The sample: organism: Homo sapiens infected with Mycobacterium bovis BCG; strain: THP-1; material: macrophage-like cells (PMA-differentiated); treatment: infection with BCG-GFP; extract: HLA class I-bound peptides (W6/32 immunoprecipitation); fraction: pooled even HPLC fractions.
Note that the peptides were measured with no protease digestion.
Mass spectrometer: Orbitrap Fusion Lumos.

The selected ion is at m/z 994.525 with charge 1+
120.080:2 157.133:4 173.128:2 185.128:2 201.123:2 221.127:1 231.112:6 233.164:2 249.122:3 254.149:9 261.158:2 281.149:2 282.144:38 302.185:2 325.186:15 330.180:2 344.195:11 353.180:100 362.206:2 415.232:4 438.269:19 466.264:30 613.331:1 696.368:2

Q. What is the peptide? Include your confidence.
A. (pyro)-QAVAIFTVY
Conf.: almost certain, 99%

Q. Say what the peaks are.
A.
mz,ion
120.080,imm. F
157.133,int(AI-CO)
173.128,int(TV-CO)
185.128,int(AI)
201.123,int(TV)
221.127,int(FT-CO)
231.112,int(FT-H2O)
233.164,int(IF-CO)
249.122,int(FT)
254.149,a3
261.158,int(IF)
281.149,y2
282.144,b3
325.186,a4
344.195,int(IFT-H2O)
353.180,b4
362.206,int(IFT)
438.269,a5
466.264,b5
613.331,b6
696.368,b7-H2O

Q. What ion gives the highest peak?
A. The m/z 353.180 peak is b4, meaning the first 4 residues (QAVA), charge 1+.

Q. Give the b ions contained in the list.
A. b3, b4, b5 and b6.

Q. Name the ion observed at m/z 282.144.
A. m/z: 282.144 | Ion: b3 | Description: the first 3 residues (QAV), charge 1+

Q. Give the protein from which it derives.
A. Protein unc-93 homolog B1 (UNC93B1, Q9H1C4, Homo sapiens), residues 478 to 486.